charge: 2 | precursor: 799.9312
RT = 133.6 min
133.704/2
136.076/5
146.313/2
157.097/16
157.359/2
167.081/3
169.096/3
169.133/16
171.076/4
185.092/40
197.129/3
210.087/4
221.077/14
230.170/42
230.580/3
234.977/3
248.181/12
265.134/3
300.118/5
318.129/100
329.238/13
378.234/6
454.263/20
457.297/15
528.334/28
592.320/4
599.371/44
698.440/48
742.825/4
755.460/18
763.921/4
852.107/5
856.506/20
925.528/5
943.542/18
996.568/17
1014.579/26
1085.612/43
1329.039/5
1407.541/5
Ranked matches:
1) (+229.16)-VQAAVGTSAAPVPSD	near certain, 99%
Chemical formula: C66[13C]4H116N17[15N]O24; Cleavages seen: 12 of 14; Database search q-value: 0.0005; From protein: Apolipoprotein E (APOE, P02649); Protein positions: 301-315; Organism: Homo sapiens; Precursor neutral mass: 1597.848 Da; Specificity: one end was not made by the enzyme
Peaks accounted for: 221.077: y2, 318.129: y3, 329.238: b1, 457.297: b2, 528.334: b3, 599.371: b4, 698.440: b5, 755.460: b6, 856.506: b7, 943.542: b8, 1014.579: b9, 1085.612: b10, 300.118: y3-18, 925.528: b8-18, 996.568: b9-18, 157.097: int VG, 167.081: int PS-18, 169.096: int AP, 169.133: int PV-28, 185.092: int PS, 197.129: int PV, 230.170: tag ion

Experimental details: This sample is of Homo sapiens origin. The sample: material: lung tissue; clinical group: never-smoker lung adenocarcinoma without EGFR or ALK alteration; extract: tryptic peptides, high-pH reversed-phase fraction, global proteome; fraction: 9. Digest: trypsin. Which instrument and fragmentation? Q Exactive and HCD.